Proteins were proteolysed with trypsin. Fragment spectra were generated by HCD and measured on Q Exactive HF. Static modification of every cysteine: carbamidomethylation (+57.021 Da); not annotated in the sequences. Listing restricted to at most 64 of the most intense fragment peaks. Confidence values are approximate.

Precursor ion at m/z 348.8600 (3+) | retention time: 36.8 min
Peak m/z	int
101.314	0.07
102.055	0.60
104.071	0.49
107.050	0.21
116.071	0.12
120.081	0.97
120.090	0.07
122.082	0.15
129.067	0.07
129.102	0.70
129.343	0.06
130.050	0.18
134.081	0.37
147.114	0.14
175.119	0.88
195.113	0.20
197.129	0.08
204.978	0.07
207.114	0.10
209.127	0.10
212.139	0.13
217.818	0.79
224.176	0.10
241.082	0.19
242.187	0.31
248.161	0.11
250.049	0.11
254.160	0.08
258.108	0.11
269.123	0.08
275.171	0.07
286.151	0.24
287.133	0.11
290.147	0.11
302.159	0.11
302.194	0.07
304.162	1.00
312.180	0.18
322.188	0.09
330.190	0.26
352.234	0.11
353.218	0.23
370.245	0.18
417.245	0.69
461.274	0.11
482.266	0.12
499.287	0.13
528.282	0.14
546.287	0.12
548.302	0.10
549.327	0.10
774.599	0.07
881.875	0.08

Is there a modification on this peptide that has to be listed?
No modification to report.

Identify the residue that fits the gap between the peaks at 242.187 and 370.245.
Spacing 128.058 -> glutamine (Q), residue mass 128.059.

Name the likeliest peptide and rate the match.
  KLQEELER - 99%

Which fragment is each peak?
175.119	y1 +R
304.162	y2 +E
417.245	y3 +L
209.127	y3 2+
546.287	y4 +E
242.187	b2 +KL
370.245	b3 +Q
499.287	b4 +E
286.151	y2-H2O
287.133	y2-NH3
528.282	y4-H2O
224.176	b2-H2O
352.234	b3-H2O
353.218	b3-NH3
482.266	b4-NH3
102.055	immonium E

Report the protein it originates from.
RING finger protein unkempt homolog (UNK, Q9C0B0), residues 712 to 719.

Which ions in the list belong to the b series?
b2, b3 and b4.

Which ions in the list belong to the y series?
y1, y2, y3 and y4.

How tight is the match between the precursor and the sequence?
The calculated m/z equals 348.8610; accordingly, the error equals -2.8 ppm.